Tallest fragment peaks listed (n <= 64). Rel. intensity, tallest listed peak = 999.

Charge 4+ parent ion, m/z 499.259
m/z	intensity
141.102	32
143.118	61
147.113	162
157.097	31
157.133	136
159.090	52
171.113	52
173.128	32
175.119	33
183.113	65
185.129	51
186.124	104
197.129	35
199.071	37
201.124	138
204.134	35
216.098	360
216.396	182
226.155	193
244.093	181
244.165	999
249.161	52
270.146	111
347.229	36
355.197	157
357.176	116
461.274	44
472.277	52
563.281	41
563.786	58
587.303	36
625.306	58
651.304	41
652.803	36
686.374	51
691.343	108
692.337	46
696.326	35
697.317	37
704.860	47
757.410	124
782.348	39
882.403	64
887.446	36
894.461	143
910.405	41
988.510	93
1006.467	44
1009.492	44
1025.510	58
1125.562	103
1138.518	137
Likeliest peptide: TNVALSPWHTTYHIEPK
Confidence in the match: 0.90
Molecular formula: C92H136N24O26 | Explained intensity: 57% | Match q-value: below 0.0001 | Protein's organism: Streptococcus mutans | Neutral mass: 1993.007 Da
Fragment assignments:
244.165 y2
216.098 b2
226.155 y2-H2O
147.113 y1
355.197 y3-H2O
201.124 int. LS
157.133 int. AL-CO
1125.562 y9
988.510 y8
183.113 int. LS-H2O
143.118 int. VA-CO
563.786 y9++ isotope
159.090 W immonium
171.113 int. VA
185.129 int. AL
704.860 y11++
563.281 y9++
199.071 b2-NH3
887.446 y7
173.128 int. LS-CO

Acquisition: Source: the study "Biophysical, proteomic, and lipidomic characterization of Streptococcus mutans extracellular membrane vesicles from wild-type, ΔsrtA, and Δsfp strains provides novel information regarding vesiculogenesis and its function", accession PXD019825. Derived from Streptococcus mutans serotype C. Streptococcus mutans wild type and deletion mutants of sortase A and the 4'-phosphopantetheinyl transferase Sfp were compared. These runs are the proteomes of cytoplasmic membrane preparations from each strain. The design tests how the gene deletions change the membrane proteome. Conditions of this sample: material: cytoplasmic membrane; medium: Terleckyj defined medium; genotype: srtA deletion. The peptides come from proteins digested with trypsin. Recorded on Q Exactive HF.